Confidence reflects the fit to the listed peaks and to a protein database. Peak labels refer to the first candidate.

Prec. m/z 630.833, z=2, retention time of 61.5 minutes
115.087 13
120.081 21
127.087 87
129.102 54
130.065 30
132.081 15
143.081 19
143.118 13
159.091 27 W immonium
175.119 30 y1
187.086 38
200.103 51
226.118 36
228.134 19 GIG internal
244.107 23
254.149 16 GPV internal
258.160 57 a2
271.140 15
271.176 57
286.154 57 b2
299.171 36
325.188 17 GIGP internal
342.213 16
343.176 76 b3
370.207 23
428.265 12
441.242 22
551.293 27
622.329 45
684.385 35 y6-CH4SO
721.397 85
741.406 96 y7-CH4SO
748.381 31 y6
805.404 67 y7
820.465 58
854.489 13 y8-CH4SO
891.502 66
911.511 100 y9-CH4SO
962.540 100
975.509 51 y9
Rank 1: VWGIGPVVM(+15.99)MR
How sure: 60%
Lower-ranked matches: VWGIGPVVMM(+15.99)R, probability 35%
Another precursor seems to contribute: AAGVAAVVAASFAR [z=2] - b2 143.08, b3 200.10, b4 299.17, b5 370.21, b6 441.24, y5 551.29, y6 622.33, y7 721.40, y8 820.47, y9 891.50, y10 962.54

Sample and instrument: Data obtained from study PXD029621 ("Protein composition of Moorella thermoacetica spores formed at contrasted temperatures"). organism=Moorella thermoacetica ATCC 39073. Conditions of this sample: strain: ATCC 39073; material: spores; treatment: sporulation at 55 °C; medium: meat liver agar; extract: total spore protein extract. The enzyme used for digestion was trypsin. Which instrument and fragmentation? Exactive Plus and HCD.